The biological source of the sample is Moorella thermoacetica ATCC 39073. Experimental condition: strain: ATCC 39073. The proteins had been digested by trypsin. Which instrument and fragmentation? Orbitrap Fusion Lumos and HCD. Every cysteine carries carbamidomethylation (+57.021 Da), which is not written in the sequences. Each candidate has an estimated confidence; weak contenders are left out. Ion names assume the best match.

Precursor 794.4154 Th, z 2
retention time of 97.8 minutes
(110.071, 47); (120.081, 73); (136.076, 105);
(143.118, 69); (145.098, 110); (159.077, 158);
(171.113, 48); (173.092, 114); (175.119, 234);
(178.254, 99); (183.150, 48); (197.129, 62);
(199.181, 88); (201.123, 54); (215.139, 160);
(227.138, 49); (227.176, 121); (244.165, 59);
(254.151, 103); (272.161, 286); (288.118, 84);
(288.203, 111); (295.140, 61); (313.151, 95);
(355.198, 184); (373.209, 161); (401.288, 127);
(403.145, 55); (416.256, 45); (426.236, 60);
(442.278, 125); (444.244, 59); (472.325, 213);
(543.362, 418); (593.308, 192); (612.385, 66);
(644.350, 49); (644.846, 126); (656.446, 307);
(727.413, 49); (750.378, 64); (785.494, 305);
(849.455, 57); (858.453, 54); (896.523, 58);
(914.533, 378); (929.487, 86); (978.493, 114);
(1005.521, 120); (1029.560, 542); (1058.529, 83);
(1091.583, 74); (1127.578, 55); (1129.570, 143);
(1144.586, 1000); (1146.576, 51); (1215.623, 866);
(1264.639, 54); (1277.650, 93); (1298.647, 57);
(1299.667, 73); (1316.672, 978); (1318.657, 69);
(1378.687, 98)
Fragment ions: [(175.119, "y1 +R"), (288.203, "y2 +L"), (401.288, "y3 +L"), (472.325, "y4 +A"), (543.362, "y5 +A"), (656.446, "y6 +I"), (785.494, "y7 +E"), (914.533, "y8 +E"), (1029.560, "y9 +D"), (1144.586, "y10 +D"), (1215.623, "y11 +A"), (1316.672, "y12 +T"), (159.077, "b2 +TG"), (272.161, "b3 +I"), (373.209, "b4 +T"), (444.244, "b5 +A"), (896.523, "y8-H2O"), (254.151, "b3-H2O"), (355.198, "b4-H2O"), (426.236, "b5-H2O"), (244.165, "a3"), (143.118, "GI-CO internal"), (145.098, "TA-CO internal"), (171.113, "GI internal"), (173.092, "TA internal"), (197.129, "IT-H2O internal"), (199.181, "LL-CO internal"), (215.139, "IT internal"), (227.176, "LL internal"), (288.118, "TAD internal"), (403.145, "TADD internal")]
Match: TGITADDEEIAALLR (0.99)
Modifications: none
Explained intensity: 74%
Bond coverage: 13 of 14
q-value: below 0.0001
Measured neutral mass: 1586.816 Da
Probable co-eluting peptide: FAAGLAEAMDAVPGIR/2 at m/z 794.91, with y4 442.278, y6 612.385, y7 727.413, y8 858.453, y9 929.487, y10 1058.529, y11 1129.570, y13 1299.667